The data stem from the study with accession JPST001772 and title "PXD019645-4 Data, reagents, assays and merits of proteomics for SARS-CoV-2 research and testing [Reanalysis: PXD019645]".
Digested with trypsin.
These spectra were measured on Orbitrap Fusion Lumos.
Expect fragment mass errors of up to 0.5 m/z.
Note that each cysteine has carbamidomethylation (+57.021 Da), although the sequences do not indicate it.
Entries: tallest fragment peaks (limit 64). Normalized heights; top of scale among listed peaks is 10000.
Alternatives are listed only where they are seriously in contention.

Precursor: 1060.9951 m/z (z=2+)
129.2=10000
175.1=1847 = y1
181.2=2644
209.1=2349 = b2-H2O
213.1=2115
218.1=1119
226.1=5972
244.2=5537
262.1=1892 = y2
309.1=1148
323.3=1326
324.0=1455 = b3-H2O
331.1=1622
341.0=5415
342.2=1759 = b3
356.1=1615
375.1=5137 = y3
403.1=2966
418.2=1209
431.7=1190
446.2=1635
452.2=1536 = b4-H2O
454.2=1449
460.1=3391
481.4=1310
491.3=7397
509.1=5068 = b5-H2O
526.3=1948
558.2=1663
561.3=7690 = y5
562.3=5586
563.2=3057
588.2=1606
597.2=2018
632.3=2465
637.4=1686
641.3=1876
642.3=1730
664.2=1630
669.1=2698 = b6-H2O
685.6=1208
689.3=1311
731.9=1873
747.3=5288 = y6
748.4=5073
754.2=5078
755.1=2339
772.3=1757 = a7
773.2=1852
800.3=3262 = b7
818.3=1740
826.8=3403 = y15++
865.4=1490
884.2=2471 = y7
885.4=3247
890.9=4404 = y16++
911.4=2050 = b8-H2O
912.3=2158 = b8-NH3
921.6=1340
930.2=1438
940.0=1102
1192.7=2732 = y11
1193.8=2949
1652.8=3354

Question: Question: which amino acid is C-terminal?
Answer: Arginine (R).

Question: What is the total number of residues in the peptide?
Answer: Peptide length = 19 residues.

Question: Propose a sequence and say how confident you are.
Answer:
  EPDKGCIEPGPGHWGELSR: 99%

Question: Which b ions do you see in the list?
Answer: b3 and b7.

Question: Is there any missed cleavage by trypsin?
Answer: The count is 1, after K4.